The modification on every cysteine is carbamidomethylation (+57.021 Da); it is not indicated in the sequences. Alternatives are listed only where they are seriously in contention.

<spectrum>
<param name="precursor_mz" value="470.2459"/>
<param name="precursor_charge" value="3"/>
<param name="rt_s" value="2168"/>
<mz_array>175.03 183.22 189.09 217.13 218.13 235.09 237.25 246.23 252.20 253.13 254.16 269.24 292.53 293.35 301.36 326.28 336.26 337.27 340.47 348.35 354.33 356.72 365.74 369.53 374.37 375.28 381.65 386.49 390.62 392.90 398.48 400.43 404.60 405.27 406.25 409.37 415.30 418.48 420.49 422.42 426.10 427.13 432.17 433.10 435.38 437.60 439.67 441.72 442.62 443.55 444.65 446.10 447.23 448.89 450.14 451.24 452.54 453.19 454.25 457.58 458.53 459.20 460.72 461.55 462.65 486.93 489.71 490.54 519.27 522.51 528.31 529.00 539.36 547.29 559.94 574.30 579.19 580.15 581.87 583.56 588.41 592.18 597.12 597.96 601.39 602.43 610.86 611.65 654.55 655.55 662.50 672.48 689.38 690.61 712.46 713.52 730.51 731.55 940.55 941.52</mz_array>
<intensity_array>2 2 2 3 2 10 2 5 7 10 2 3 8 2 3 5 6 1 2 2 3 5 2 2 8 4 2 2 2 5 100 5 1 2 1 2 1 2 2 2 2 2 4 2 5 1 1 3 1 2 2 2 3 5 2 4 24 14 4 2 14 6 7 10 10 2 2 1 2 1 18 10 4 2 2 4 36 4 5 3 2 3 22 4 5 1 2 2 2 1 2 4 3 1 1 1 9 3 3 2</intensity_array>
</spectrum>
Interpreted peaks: 175.03 is y1, 246.23 is y2, 374.37 is y3, 601.39 is y5, 730.51 is y6, 422.42 is y7 2+, 940.55 is y8, 528.31 is y9 2+, 597.12 is y10 2+, 398.48 is y10 3+, 217.13 is b2, 354.33 is b3, 235.09 is b4 2+, 451.24 is b4-H2O, 326.28 is a3, 602.43 is y5 13C, 731.55 is y6 13C, 941.52 is y8 13C
Match: SEHDPIEQVKAR 99%
Chemical formula: C59H97N19O21; Calculated monoisotopic mass: 1407.7106 Da; Cleavages seen: 9 of 11; Measured neutral mass: 1407.716 Da

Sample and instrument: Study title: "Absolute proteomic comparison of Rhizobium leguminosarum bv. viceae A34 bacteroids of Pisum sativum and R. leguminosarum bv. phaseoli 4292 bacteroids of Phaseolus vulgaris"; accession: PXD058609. Sample conditions: material: root nodule bacteroids. Protein cleavage by trypsin. Tandem mass spectra were obtained on LTQ Orbitrap by means of CID fragmentation. Fragments were measured at unit resolution, so match them within 0.5 m/z.